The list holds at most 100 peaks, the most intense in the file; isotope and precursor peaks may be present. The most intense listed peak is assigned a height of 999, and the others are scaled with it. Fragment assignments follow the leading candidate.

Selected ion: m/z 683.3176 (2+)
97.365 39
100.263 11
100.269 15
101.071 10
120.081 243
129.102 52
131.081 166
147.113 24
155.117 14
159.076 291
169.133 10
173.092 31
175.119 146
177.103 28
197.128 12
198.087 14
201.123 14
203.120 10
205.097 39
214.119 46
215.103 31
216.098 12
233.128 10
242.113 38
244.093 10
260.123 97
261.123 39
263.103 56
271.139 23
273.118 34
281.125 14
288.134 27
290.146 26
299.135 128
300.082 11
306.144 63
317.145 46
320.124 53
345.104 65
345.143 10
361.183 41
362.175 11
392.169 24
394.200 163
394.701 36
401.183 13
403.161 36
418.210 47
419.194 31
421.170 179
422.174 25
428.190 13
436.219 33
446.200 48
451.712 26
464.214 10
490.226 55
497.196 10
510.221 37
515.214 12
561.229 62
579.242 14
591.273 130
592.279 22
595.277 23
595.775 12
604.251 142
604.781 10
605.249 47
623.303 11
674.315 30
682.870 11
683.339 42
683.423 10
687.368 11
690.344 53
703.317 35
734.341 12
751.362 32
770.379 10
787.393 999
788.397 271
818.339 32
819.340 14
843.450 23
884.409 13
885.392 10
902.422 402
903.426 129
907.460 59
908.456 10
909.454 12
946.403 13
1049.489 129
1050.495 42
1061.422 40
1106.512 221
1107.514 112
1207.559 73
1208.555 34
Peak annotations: 175.119 y1 +R, 290.146 y2 +D, 361.183 y3 +A, 490.226 y4 +E, 591.273 y5 +T, 690.344 y6 +V, 787.393 y7 +P, 394.200 y7++, 902.422 y8 +D, 451.712 y8++, 1049.489 y9 +F, 1106.512 y10 +G, 1207.559 y11 +T, 159.076 b2 +SA, 260.123 b3 +T, 317.145 b4 +G, 464.214 b5 +F, 579.242 b6 +D, 273.118 y2-NH3, 884.409 y8-H2O, 885.392 y8-NH3, 595.277 y11-H2O++, 242.113 b3-H2O, 299.135 b4-H2O, 446.200 b5-H2O, 561.229 b6-H2O, 131.081 a2, 436.219 a5, 674.315 p-H2O++, 169.133 PV-CO internal, 173.092 AT internal, 177.103 GF-CO internal, 197.128 PV internal, 201.123 VT internal, 205.097 GF internal, 263.103 FD internal, 288.134 TGF-H2O internal, 306.144 TGF internal, 320.124 GFD internal, 421.170 TGFD internal, 120.081 imm(F), 394.701 y7++ iso1, 422.174 TGFD internal iso1, 592.279 y5 iso1, 595.775 y11-H2O++ iso1, 788.397 y7 iso1, 903.426 y8 iso1, 1050.495 y9 iso1, 1107.514 y10 iso1, 1208.555 y11 iso1
Candidate peptides: {"SATGFDPVTEADR": 0.99}
Formula: C57H88N16O23
Theoretical neutral mass: 1364.6208 Da
Share of listed intensity explained: 80%
Backbone bonds with an ion: 11 of 12
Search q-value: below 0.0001
Order not shown by the fragments: S1-A2

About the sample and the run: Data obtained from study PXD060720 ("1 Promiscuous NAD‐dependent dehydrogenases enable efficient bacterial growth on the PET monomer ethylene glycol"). The sample comes from Paracoccus denitrificans SD1. Conditions of this sample: material: cells. Digested with trypsin. Data were collected with HCD fragmentation on Orbitrap Exploris 480.